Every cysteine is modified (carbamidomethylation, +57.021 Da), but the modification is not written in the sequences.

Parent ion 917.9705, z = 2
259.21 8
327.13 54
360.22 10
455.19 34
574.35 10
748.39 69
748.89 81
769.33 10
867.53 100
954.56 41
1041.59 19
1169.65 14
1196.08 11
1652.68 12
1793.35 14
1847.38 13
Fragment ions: y4 360.22, y6 +TL 574.35, y9 +PPV 867.53, y10 +S 954.56, y11 +S 1041.59, y12 +Q 1169.65, y16^2 748.39, internal DPGG 327.13, internal PGGDQ 455.19, y16^2+i 748.89
Suggested sequence: (-17.03)-QLDPGGDQSSPPVTLAAAK, 90%
Modified residues: cyclisation to pyroglutamate on the N-terminus
Monoisotopic mass: 1833.9109 Da
Bond coverage: 7 of 18
Order taken from the database: Q1-D3, P4-D7, P11-V13, T14-L15, A16-K19

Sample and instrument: Sample organism: Mus musculus. The sample: strain: EMT6; tumor type: breast cancer; extract: membrane-enriched fraction. The digestion used trypsin. The measurements used Q Exactive as the mass spectrometer and HCD for fragmentation.